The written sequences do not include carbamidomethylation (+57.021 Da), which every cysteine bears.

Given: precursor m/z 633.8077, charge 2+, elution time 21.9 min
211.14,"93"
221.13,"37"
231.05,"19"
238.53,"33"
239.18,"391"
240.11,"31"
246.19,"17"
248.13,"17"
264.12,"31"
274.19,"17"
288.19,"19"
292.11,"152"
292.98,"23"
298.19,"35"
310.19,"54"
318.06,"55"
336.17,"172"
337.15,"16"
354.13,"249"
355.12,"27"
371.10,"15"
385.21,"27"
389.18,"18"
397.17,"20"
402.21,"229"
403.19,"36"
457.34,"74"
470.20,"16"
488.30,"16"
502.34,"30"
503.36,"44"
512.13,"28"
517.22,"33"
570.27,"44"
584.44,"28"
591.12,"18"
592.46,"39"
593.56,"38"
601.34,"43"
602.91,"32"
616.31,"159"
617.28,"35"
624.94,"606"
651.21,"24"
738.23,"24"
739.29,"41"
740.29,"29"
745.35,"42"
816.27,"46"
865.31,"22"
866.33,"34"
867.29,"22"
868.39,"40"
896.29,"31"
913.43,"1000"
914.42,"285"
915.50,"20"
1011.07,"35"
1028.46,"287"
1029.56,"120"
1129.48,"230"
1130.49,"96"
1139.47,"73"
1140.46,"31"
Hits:
- HTDPAEVDNIR, confident
Mods: none; Formula: C52H83N17O20; Monoisotopic mass: 1265.6000 Da; Matched intensity: 76%; Bonds covered: 8 of 10; From protein: Blue-light photoreceptor (pfyP, O34627); Location: 69-79; Neutral mass: 1265.601 Da; Order not shown by the fragments: P4-A5, I10-R11
Fragment assignments: 913.43: y_8, 624.94: precursor-H2O++, 239.18: b_2, 1028.46: y_9, 914.42: y_8 13C, 354.13: b_3, 1129.48: y_10, 402.21: y_3, 336.17: b_3-H2O, 616.31: y_5, 1029.56: y_9 13C, 1130.49: y_10 13C, 211.14: a_2, 457.34: y_8++, 745.35: y_6, 221.13: b_2-H2O, 403.19: y_3 13C, 617.28: y_5 13C, 517.22: y_4, 355.12: b_3 13C, 385.21: y_3-NH3, 651.21: b_6, 865.31: b_8, 288.19: y_2

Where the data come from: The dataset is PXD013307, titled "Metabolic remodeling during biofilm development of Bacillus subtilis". The sample derives from Bacillus subtilis subsp. subtilis NCIB 3610 = ATCC 6051 = DSM 10. Sample conditions: strain: NCIB 3610; material: pellicle biofilm cells; time: 28 h. The digest was prepared with trypsin. Fragmentation method: HCD. Fragment tolerance: 0.5 m/z.